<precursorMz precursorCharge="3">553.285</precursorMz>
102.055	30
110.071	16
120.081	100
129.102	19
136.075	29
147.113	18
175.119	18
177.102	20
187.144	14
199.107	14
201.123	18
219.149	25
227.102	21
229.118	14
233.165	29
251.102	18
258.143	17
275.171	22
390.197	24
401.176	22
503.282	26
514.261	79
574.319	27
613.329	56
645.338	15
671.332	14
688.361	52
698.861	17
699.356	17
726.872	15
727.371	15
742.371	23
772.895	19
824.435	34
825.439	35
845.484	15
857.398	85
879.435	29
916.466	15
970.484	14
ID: RDEIVEDLNALDQK 99%
Chemical formula: C69H116N20O27
Explained intensity: 53%
Bonds covered: 11 of 13
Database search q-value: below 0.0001
Observed mass: 1656.833 Da
Annotation:
b7 857.398
b4 514.261
b5 613.329
y6 688.361
E immonium 102.055
y5 574.319
y4 503.282
y3 390.197
b6 742.371
y2 275.171
b3 401.176
y1-18 129.102
y1 147.113
int VE-28 201.123
y2-17 258.143
y8 916.466
int VE 229.118
y6-17 671.332
b8 970.484

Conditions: Protein cleavage by trypsin. Instrument: Orbitrap Exploris 480; fragmentation: HCD.